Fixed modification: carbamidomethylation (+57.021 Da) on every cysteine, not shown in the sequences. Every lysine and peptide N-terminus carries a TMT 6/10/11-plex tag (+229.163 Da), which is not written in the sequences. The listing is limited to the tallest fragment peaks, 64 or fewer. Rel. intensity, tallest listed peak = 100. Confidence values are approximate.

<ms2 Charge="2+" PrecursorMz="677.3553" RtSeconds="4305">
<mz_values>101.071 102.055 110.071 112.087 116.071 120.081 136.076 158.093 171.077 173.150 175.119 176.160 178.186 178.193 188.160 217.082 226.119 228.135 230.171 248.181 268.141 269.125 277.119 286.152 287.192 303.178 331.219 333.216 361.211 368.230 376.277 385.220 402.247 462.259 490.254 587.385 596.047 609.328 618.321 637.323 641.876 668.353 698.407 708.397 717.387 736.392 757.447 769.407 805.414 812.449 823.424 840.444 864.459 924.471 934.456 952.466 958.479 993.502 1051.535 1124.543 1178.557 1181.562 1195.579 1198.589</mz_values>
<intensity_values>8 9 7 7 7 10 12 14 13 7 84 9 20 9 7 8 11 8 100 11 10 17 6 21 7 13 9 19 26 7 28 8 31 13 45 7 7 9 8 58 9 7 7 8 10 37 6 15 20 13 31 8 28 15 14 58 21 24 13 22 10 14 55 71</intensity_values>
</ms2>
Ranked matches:
  MEFVSEVQR	99%
PTMs: only the fixed ones | Matched intensity: 63% | Source protein: Small ribosomal subunit protein mS26 (MRPS26, Q9BYN8) | Position in protein: 72-80 | Species: Homo sapiens | Observed mass: 1352.696 Da | Order taken from the database: none
Fragment ions: 101.071 (imm. Q), 102.055 (imm. E), 112.087 (imm. R-NH3), 120.081 (imm. F), 158.093 (y1-NH3), 175.119 (y1), 217.082 (internal SE), 228.135 (internal VQ), 230.171 (whole tag), 277.119 (internal EF), 286.152 (y2-NH3), 303.178 (y2), 333.216 (a1), 361.211 (b1), 385.220 (y3-NH3), 402.247 (y3), 462.259 (a2), 490.254 (b2), 609.328 (a3), 618.321 (y5), 637.323 (b3), 668.353 (precursor-H2O^2+), 708.397 (a4), 717.387 (y6), 736.392 (b4), 805.414 (b5-H2O), 823.424 (b5), 864.459 (y7), 924.471 (a6), 934.456 (b6-H2O), 952.466 (b6), 993.502 (y8), 1051.535 (b7)

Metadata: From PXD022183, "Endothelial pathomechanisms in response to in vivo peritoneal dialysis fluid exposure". Sample from Homo sapiens. Micro-dissected arteriolar rings lysed in urea/thiourea/CHAPS buffer, FASP tryptic digestion, TMT 10-plex labelling, pooled, high-pH reverse-phase offline fractionation, low-pH nano-LC-MS/MS with data-dependent top-15 HCD on Orbitrap. Digest: trypsin. The measurements used Q Exactive as the mass spectrometer and HCD for fragmentation.